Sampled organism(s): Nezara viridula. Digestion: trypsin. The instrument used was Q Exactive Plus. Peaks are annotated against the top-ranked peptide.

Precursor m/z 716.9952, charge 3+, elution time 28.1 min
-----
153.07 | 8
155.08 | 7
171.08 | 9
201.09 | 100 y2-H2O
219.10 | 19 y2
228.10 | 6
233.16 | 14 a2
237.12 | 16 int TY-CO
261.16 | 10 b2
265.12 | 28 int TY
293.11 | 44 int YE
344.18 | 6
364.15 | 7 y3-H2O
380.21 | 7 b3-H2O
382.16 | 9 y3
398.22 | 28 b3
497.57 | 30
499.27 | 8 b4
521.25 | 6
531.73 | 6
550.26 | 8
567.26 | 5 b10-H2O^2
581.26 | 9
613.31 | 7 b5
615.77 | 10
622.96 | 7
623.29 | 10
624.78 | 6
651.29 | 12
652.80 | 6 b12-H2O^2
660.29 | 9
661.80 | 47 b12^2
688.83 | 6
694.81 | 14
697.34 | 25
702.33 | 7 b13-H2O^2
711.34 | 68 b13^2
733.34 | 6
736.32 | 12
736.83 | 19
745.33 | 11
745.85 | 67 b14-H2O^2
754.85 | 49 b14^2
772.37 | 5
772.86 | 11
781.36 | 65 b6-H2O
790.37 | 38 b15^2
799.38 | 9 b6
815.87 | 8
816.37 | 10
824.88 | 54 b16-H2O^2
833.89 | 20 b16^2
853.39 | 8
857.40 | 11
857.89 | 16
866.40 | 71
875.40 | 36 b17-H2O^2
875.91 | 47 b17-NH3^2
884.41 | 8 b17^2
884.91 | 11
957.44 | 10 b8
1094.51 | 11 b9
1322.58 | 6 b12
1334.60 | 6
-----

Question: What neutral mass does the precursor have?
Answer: 2147.964 Da, from (m/z − 1.00728) × 3.

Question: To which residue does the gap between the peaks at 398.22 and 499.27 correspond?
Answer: A residue mass of 101.05, that of threonine (T), matches the observed gap of 101.05.

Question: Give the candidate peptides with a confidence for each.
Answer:
1. FIHTNWTGHGGNVSASTYEA 0.99

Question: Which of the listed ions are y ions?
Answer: y2 and y3.

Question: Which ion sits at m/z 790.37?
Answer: m/z 790.37 is b15^2: the first 15 residues (FIHTNWTGHGGNVSA), charge 2+.